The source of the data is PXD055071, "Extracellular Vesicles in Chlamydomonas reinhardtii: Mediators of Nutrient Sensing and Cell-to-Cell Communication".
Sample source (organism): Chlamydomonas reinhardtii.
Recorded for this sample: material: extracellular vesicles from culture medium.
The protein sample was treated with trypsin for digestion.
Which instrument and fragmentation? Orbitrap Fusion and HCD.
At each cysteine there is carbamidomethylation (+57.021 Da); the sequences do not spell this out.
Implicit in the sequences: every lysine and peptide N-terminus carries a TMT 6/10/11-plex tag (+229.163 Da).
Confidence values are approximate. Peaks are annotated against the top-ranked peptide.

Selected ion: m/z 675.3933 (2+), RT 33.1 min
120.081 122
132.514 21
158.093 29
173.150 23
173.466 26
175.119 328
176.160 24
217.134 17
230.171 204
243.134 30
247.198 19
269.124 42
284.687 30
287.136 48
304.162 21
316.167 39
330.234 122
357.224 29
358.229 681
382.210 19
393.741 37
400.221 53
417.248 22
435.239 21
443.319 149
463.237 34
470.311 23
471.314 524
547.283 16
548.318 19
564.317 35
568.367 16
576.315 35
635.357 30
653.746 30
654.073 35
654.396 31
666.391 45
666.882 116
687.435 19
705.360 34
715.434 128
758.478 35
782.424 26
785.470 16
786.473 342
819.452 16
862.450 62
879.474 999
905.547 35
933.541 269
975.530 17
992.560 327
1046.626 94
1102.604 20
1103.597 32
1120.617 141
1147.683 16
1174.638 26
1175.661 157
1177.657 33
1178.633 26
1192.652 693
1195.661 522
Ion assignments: [(175.119, "y1 +R"), (304.162, "y2 +E"), (417.248, "y3 +L"), (564.317, "y4 +F"), (635.357, "y5 +A"), (782.424, "y6 +F"), (879.474, "y7 +P"), (992.560, "y8 +I"), (358.229, "b1 +Q"), (471.314, "b2 +I"), (568.367, "b3 +P"), (715.434, "b4 +F"), (786.473, "b5 +A"), (933.541, "b6 +F"), (1046.626, "b7 +L"), (1175.661, "b8 +E"), (158.093, "y1-NH3"), (287.136, "y2-NH3"), (400.221, "y3-NH3"), (547.283, "y4-NH3"), (862.450, "y7-NH3"), (975.530, "y8-NH3"), (330.234, "a1"), (443.319, "a2"), (758.478, "a5"), (905.547, "a6"), (666.391, "p-H2O^2+"), (666.882, "p-NH3^2+"), (243.134, "internal-LE"), (316.167, "internal-PFA"), (463.237, "internal-PFAF"), (705.360, "internal-PFAFLE"), (120.081, "immonium F"), (230.171, "tag ion")]
Top candidate: QIPFAFLER
Certainty: firm
Calculated mass: 1348.7706 Da
Mass error: +1.1 ppm
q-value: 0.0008
Taxon: Chlamydomonas reinhardtii
Stretches of unproven order: none